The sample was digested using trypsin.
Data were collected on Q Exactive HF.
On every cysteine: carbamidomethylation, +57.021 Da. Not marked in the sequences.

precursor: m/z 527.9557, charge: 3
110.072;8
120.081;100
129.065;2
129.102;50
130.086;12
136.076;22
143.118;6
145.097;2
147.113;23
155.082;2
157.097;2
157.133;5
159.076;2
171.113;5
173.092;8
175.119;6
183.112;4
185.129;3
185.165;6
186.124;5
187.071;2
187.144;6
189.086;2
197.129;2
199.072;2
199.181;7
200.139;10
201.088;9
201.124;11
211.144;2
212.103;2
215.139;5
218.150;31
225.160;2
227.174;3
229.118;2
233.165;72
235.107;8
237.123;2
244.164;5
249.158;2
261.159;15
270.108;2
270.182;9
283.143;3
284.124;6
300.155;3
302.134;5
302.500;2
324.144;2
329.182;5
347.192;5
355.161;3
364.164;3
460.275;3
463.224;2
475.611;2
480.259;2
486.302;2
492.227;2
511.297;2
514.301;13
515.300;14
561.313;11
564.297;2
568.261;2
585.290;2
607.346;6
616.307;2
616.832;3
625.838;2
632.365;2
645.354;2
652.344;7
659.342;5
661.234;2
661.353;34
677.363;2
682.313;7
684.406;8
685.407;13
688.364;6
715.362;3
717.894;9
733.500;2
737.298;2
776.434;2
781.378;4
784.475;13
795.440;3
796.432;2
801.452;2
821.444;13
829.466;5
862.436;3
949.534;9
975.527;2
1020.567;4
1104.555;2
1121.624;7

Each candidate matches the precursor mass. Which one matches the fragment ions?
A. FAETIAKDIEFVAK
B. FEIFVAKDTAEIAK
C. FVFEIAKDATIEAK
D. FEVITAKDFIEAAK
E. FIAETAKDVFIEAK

The peptide is FIAETAKDVFIEAK (E). Per candidate, the matched b and y ions number 6 for A, 5 for B, 7 for C, 5 for D and 14 for E.

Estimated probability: 99%
Annotated peaks:
- 120.081: immonium F
- 129.102: y1-18
- 130.086: y1-17
- 145.097: int(TA-28)
- 147.113: y1
- 155.082: int(TA-18)
- 157.133: int(IA-28)
- 173.092: int(TA)
- 185.129: int(IA)
- 200.139: y2-18
- 201.088: int(AE)
- 201.124: y2-17
- 218.150: y2
- 233.165: a2
- 261.159: b2
- 284.124: int(AET-18)
- 302.134: int(AET)
- 329.182: y3-18
- 347.192: y3
- 460.275: y4
- 561.313: y10^2
- 607.346: y5
- 616.832: y11-18^2
- 625.838: y11^2
- 652.344: y12-18^2
- 661.353: y12^2
- 717.894: y13^2
- 821.444: y7
- 949.534: y8
- 1020.567: y9
- 1121.624: y10